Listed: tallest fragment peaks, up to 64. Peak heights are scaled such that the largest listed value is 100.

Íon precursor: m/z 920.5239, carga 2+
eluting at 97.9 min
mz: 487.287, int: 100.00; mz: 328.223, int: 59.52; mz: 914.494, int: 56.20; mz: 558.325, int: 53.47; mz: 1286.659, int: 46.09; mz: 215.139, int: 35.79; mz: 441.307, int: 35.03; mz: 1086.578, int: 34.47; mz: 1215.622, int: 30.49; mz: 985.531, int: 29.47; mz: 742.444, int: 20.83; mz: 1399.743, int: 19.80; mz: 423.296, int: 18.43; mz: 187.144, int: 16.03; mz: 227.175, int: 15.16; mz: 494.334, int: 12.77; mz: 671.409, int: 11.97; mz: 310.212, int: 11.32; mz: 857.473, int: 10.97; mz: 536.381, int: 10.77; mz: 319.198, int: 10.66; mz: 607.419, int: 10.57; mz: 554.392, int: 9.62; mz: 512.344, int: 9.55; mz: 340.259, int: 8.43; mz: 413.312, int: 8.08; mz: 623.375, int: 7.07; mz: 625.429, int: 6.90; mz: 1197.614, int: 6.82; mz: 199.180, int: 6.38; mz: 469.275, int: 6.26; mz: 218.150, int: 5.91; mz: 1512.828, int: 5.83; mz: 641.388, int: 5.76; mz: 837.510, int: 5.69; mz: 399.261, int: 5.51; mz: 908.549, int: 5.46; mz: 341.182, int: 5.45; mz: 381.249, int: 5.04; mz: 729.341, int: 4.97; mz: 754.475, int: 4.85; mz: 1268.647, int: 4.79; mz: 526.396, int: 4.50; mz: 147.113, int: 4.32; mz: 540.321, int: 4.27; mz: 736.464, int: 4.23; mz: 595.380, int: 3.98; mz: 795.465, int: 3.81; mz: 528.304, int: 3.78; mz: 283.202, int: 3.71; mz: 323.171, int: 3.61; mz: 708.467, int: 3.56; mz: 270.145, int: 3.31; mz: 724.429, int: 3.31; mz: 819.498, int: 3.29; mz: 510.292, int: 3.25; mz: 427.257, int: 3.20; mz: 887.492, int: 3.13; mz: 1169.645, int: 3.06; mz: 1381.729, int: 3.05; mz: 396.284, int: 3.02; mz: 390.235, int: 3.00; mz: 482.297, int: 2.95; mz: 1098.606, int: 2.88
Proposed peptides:
  TILLLAETAGDAIAPATAK (confidence 0.99)
Elemental formula: C82H142N20O27; Calculated mass: 1839.0353 Da; Mass error: -1.1 ppm; Bond coverage: 17 of 18
Peak annotations: 147.11 y1, 218.15 y2, 319.20 y3, 390.24 y4, 487.29 y5, 558.33 y6, 671.41 y7, 742.44 y8, 857.47 y9, 914.49 y10, 985.53 y11, 1086.58 y12, 1215.62 y13, 1286.66 y14, 1399.74 y15, 1512.83 y16, 215.14 b2, 328.22 b3, 441.31 b4, 554.39 b5, 625.43 b6, 754.48 b7, 1098.61 b11, 1169.65 b12, 469.28 y5-18, 724.43 y8-18, 1197.61 y13-18, 1268.65 y14-18, 1381.73 y15-18, 310.21 b3-18, 423.30 b4-18, 536.38 b5-18, 607.42 b6-18, 736.46 b7-18, 837.51 b8-18, 908.55 b9-18, 187.14 a2, 413.31 a4, 526.40 a5, 199.18 internal IL-28, 227.18 internal IL, 270.15 internal PAT, 340.26 internal ILL, 341.18 internal APAT, 427.26 internal LLAE

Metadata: The sample is from Methylocystis hydrogenophila. The sample: strain: SC2; material: cells. Digest: trypsin. Measurements were performed with Q Exactive as the instrument.